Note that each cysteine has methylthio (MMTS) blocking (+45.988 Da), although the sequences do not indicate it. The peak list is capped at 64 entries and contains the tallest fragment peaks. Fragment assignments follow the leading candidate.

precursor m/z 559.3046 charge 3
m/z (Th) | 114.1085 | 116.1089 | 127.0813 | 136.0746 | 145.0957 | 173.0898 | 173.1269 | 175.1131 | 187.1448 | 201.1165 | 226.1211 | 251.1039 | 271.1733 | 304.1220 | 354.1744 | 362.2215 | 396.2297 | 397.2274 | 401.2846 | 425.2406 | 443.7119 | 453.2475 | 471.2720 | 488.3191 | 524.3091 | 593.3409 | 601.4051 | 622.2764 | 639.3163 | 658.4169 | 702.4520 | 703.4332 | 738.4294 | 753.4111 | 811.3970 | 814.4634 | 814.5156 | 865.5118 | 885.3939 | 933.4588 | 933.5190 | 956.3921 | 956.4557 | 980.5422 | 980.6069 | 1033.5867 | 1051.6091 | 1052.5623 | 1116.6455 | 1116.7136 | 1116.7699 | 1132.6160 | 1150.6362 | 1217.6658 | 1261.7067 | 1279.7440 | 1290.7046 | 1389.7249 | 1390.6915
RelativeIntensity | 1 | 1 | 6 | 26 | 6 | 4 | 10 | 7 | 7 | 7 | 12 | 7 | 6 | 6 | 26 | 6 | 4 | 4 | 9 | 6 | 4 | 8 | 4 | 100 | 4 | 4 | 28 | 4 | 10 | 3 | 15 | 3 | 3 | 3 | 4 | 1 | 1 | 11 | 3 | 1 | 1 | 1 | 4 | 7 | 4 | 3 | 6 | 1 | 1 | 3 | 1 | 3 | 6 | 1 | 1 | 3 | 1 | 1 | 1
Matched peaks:
m/z 401.28: y3
m/z 488.32: y4
m/z 601.41: y5
m/z 702.45: y6
m/z 865.51: y7
m/z 980.54: y8
m/z 1150.64: y10
m/z 173.09: b2
m/z 811.40: b8
m/z 271.17: y2-NH3
m/z 1033.59: y9-H2O
m/z 1132.62: y10-H2O
m/z 1389.72: y12-NH3
m/z 956.46: b9-H2O
m/z 145.10: a2
m/z 226.12: PQ internal
m/z 354.17: PQQ internal
m/z 453.25: PQQV internal
m/z 639.32: PQQVAD internal
m/z 136.07: immonium Y
Possible sequences:
1. ATPQQVADYTLSLLR (confidence 99%)
Molecular formula: C74H122N20O24
Calculated mass: 1674.8941 Da
Precursor mass error: -1.3 ppm
From protein: Fructose-bisphosphate aldolase (COLO4_21957, A0A1R3IPT0)
Residues: 279-293
Protein's organism: Corchorus olitorius
Measured neutral mass: 1674.892 Da
Stretches of unproven order: A1-T2, P3-Q5, V6-A7, L13-R15

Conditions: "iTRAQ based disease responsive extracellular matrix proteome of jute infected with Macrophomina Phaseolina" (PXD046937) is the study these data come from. This sample is of Corchorus olitorius origin. Recorded for this sample: run type: fraction series; material: seedling extracellular matrix; extract: CaCl2-extracted cell wall proteins; itraq mix: uninfected control (114), Macrophomina phaseolina infected 24 h (115), 48 h (116), 96 h (117); fraction: SCX fraction 8. Digestion: trypsin. Instrument | TripleTOF 6600.